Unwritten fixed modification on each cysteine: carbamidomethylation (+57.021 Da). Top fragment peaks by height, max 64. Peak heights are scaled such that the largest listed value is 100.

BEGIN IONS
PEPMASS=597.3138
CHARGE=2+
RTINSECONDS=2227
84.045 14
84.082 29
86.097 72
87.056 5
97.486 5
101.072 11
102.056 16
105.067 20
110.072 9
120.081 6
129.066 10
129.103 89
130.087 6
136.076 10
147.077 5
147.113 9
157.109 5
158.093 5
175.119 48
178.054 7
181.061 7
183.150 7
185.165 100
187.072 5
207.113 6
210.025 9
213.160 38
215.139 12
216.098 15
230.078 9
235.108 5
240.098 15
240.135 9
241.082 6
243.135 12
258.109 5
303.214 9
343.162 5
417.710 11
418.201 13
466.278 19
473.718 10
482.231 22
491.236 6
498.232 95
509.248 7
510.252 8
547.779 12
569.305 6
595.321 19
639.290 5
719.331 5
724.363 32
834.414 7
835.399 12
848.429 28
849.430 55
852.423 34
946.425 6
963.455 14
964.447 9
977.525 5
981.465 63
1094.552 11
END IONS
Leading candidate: VLEQEEYKR, 99%
PTMs: none; Elemental formula: C52H84N14O18; Explained intensity: 59%; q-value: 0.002; Precursor neutral mass: 1192.613 Da; Specificity: one end was not made by the enzyme; Order taken from the database: none
Explained peaks:
84.05 → Imm-E-H2O
84.08 → Imm-K-NH3
86.10 → Imm-L/I
101.07 → Imm-Q
102.06 → Imm-E
136.08 → Imm-Y
157.11 → y_1-H2O
158.09 → y_1-NH3
175.12 → y_1
185.17 → a_2
213.16 → b_2
215.14 → int(LE-CO)
240.10 → int(EQ-H2O)
243.14 → int(LE)
258.11 → int(EQ)
303.21 → y_2
417.71 → y_6-H2O^2
418.20 → y_6-NH3^2
466.28 → y_3
482.23 → y_7-H2O^2
491.24 → y_7^2
510.25 → b_8^2
547.78 → y_8^2
595.32 → y_4
724.36 → y_5
834.41 → y_6-H2O
835.40 → y_6-NH3
852.42 → y_6
963.46 → y_7-H2O
964.45 → y_7-NH3
981.47 → y_7
1094.55 → y_8

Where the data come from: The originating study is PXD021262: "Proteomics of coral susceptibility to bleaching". The sample: organism: Montipora capitata; material: coral tissue and skeletal matrix. Enzymatic digestion was performed using trypsin. Fragmentation: HCD; instrument: Q Exactive.